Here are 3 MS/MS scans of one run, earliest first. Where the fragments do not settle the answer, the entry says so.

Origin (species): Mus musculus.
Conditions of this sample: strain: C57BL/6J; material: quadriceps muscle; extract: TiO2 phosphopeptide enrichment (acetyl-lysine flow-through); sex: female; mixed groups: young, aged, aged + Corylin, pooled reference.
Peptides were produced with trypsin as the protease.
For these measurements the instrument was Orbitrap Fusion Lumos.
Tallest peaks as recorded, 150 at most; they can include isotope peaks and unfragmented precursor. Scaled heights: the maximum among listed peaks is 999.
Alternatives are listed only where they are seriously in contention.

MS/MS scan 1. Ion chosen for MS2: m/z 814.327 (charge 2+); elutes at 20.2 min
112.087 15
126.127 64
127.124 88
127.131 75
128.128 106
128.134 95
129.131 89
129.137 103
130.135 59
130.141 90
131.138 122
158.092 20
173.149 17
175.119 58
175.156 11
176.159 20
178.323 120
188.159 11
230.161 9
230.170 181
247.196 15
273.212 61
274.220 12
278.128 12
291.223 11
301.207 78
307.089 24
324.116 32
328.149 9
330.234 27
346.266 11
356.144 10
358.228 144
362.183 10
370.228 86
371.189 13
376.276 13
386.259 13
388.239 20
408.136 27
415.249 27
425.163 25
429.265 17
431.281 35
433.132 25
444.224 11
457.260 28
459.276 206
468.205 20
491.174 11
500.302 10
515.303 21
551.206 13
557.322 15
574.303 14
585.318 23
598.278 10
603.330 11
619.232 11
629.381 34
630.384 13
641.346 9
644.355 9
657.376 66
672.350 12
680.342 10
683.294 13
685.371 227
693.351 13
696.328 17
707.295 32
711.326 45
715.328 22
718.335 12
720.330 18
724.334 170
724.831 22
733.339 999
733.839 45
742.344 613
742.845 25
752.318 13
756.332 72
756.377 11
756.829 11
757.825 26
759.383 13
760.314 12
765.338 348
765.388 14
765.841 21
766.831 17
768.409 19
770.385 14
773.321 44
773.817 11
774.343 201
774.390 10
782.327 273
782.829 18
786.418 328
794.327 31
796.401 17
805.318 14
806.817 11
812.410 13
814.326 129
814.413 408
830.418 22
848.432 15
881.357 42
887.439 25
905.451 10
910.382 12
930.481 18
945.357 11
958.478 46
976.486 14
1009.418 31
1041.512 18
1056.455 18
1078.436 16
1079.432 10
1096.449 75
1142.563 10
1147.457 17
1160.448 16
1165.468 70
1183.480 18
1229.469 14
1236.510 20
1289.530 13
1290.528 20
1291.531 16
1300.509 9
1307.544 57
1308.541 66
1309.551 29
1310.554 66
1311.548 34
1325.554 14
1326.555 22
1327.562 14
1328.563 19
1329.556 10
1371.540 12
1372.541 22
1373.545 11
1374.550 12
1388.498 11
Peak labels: [(175.119, "y1 +R"), (324.116, "y2 +C[Methylthio]"), (425.163, "y3 +T"), (945.357, "y9"), (1160.448, "y11 +SQ"), (301.207, "b1 +[TMT6plex]-A"), (468.205, "b2 +S[Phospho]"), (683.294, "b4 +SQ"), (1056.455, "b9"), (158.092, "y1-NH3"), (307.089, "y2-NH3"), (408.136, "y3-NH3"), (707.295, "y7-CH4SO"), (794.327, "y8-CH4SO"), (881.357, "y9-CH4SO"), (1009.418, "y10-CH4SO"), (1096.449, "y11-CH4SO"), (1229.469, "y12-H3PO4"), (370.228, "b2-H3PO4"), (457.260, "b3-H3PO4"), (585.318, "b4-H3PO4"), (672.350, "b5-H3PO4"), (752.318, "b5-H2O"), (759.383, "b6-H3PO4"), (830.418, "b7-H3PO4"), (910.382, "b7-H2O"), (887.439, "b8-H3PO4"), (958.478, "b9-H3PO4"), (273.212, "a1"), (765.338, "p-H3PO4²⁺"), (782.327, "p-CH4SO²⁺"), (805.318, "p-H2O²⁺"), (814.326, "p²⁺"), (112.087, "Imm-R-NH3"), (230.170, "cleaved tag"), (126.127, "reporter ion"), (127.124, "reporter ion"), (127.131, "reporter ion"), (128.128, "reporter ion"), (128.134, "reporter ion"), (129.131, "reporter ion"), (129.137, "reporter ion"), (130.135, "reporter ion"), (130.141, "reporter ion"), (131.138, "reporter ion"), (765.841, "p-H3PO4²⁺ iso1"), (782.829, "p-CH4SO²⁺ iso1")]
Shortlist:
  [TMT6plex]-AS[Phospho]SQSSAGAM[Oxidation]TC[Methylthio]R 95%
Molecular formula: C55[13C]4H104N18[15N]O26PS3; Monoisotopic mass: 1626.6404 Da; Observed mass: 1626.639 Da

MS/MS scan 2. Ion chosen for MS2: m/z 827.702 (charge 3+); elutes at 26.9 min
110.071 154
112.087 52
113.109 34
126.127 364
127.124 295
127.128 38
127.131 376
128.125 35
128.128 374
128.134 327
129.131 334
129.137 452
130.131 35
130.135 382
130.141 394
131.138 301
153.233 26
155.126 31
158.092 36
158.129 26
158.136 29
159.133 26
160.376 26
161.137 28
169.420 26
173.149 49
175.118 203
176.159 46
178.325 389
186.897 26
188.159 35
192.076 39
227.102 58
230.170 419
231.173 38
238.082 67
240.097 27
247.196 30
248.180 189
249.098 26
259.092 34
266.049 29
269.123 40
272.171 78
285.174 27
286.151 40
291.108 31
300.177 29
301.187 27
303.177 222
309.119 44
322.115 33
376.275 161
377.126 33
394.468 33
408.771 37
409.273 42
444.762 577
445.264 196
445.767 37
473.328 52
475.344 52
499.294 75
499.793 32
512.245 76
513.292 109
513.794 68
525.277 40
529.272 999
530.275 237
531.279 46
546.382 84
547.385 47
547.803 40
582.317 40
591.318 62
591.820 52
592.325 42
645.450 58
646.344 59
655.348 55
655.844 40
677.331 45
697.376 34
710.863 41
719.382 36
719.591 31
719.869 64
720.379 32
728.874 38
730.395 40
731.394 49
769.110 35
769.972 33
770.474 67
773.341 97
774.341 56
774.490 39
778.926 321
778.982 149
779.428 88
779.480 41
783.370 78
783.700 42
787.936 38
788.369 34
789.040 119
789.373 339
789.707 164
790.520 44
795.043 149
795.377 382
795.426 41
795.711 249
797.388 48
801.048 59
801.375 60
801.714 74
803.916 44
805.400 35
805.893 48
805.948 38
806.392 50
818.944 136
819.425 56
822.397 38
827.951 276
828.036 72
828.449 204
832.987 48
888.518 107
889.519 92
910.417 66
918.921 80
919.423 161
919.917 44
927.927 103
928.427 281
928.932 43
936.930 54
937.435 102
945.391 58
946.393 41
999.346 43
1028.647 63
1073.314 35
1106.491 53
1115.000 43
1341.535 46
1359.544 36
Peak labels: [(175.118, "y1 +R"), (303.177, "y2 +Q"), (529.272, "y4 +PE"), (773.341, "y6 +ED"), (945.391, "y8 +GD"), (888.518, "b4"), (444.762, "b4²⁺"), (513.292, "b5²⁺ +H"), (158.092, "y1-NH3"), (286.151, "y2-NH3"), (512.245, "y4-NH3"), (547.803, "b6-H3PO4²⁺"), (591.318, "b7-H3PO4²⁺"), (655.348, "b8-H3PO4²⁺"), (719.869, "b9-H3PO4²⁺"), (788.369, "b10-H2O²⁺"), (805.893, "b11-H3PO4²⁺"), (927.927, "b13-H3PO4²⁺"), (795.043, "p-H3PO4³⁺"), (110.071, "Imm-H"), (112.087, "Imm-R-NH3"), (230.170, "cleaved tag"), (126.127, "reporter ion"), (127.124, "reporter ion"), (127.128, "reporter ion"), (127.131, "reporter ion"), (128.125, "reporter ion"), (128.128, "reporter ion"), (128.134, "reporter ion"), (129.131, "reporter ion"), (129.137, "reporter ion"), (130.131, "reporter ion"), (130.135, "reporter ion"), (130.141, "reporter ion"), (131.138, "reporter ion"), (231.173, "cleaved tag iso1"), (445.264, "b4²⁺ iso1"), (445.767, "b4²⁺ iso2"), (513.794, "b5²⁺ iso1"), (530.275, "y4 iso1"), (531.279, "y4 iso2"), (591.820, "b7-H3PO4²⁺ iso1"), (592.325, "b7-H3PO4²⁺ iso2"), (655.844, "b8-H3PO4²⁺ iso1"), (774.341, "y6 iso1"), (795.377, "p-H3PO4³⁺ iso1"), (795.711, "p-H3PO4³⁺ iso2"), (806.392, "b11-H3PO4²⁺ iso1"), (889.519, "b4 iso1"), (946.393, "y8 iso1")]
Shortlist:
  [TMT6plex]-K[TMT6plex]EGDHS[Phospho]SQEGDEDPEQR 90%
  [TMT6plex]-K[TMT6plex]EGDHSS[Phospho]QEGDEDPEQR 10%
Molecular formula: C91[13C]8H156N27[15N]2O43P; Monoisotopic mass: 2480.0859 Da; Observed mass: 2480.084 Da

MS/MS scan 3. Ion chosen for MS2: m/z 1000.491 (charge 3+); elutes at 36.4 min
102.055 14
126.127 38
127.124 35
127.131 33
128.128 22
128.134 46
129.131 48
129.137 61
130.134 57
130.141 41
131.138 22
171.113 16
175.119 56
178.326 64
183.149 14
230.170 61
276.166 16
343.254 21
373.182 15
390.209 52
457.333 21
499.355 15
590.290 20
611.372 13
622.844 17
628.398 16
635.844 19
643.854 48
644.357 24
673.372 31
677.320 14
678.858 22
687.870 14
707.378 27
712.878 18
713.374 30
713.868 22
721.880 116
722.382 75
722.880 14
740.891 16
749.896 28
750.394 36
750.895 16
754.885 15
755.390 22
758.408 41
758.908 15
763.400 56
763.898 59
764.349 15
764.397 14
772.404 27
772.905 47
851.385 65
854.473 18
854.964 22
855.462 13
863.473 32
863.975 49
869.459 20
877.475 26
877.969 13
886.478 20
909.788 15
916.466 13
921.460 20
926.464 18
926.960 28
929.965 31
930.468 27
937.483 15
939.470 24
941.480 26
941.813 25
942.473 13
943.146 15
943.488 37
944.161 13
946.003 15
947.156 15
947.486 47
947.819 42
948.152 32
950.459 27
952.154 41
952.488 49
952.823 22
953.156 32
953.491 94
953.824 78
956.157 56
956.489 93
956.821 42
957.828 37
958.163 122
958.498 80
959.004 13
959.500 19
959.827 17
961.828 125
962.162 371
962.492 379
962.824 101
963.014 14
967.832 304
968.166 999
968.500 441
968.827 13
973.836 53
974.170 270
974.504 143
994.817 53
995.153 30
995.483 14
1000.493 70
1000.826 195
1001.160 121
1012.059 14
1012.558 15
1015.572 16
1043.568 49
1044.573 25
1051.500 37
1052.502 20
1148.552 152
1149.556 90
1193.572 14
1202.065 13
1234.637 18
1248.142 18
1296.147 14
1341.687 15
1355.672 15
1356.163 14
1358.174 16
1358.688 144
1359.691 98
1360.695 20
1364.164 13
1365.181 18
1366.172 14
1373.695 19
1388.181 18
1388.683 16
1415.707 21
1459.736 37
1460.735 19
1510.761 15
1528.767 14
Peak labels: [(175.119, "y1 +R"), (276.166, "y2 +T"), (390.209, "y3 +N"), (590.290, "y5 +AE"), (677.320, "y6 +S"), (764.349, "y7 +S"), (851.385, "y8 +S"), (950.459, "y9 +V"), (1051.500, "y10 +T"), (1148.552, "y11 +P"), (1358.688, "y13 +PL"), (1459.736, "y14 +T"), (343.254, "b1 +[TMT6plex]-L"), (499.355, "b2 +R"), (628.398, "b3 +E"), (1043.568, "b7"), (643.854, "b9²⁺ +SR"), (926.464, "b14²⁺"), (373.182, "y3-NH3"), (1528.767, "y15-H3PO4"), (929.965, "y18-H3PO4²⁺"), (1202.065, "y23-H3PO4²⁺"), (611.372, "b3-NH3"), (678.858, "b10-NH3²⁺"), (721.880, "b11-H3PO4²⁺"), (772.404, "b12-H3PO4²⁺"), (877.475, "b14-H3PO4²⁺"), (1015.572, "a7"), (967.832, "p-H3PO4³⁺"), (994.817, "p-NH3³⁺"), (1000.493, "p³⁺"), (102.055, "Imm-E"), (230.170, "cleaved tag"), (126.127, "reporter ion"), (127.124, "reporter ion"), (127.131, "reporter ion"), (128.128, "reporter ion"), (128.134, "reporter ion"), (129.131, "reporter ion"), (129.137, "reporter ion"), (130.134, "reporter ion"), (130.141, "reporter ion"), (131.138, "reporter ion"), (644.357, "b9²⁺ iso1"), (722.382, "b11-H3PO4²⁺ iso1"), (722.880, "b11-H3PO4²⁺ iso2"), (772.905, "b12-H3PO4²⁺ iso1"), (877.969, "b14-H3PO4²⁺ iso1"), (926.960, "b14²⁺ iso1"), (930.468, "y18-H3PO4²⁺ iso1"), (968.166, "p-H3PO4³⁺ iso1"), (968.500, "p-H3PO4³⁺ iso2"), (968.827, "p-H3PO4³⁺ iso3"), (995.153, "p-NH3³⁺ iso1"), (995.483, "p-NH3³⁺ iso2"), (1000.826, "p³⁺ iso1"), (1001.160, "p³⁺ iso2"), (1044.573, "b7 iso1"), (1052.502, "y10 iso1"), (1149.556, "y11 iso1"), (1359.691, "y13 iso1"), (1360.695, "y13 iso2"), (1460.735, "y14 iso1")]
Shortlist:
  [TMT6plex]-LREQGTESRSS[Phospho]TPLPTVSSSAENTR 70%
  [TMT6plex]-LREQGTESRS[Phospho]STPLPTVSSSAENTR 25%
Observed mass: 2998.451 Da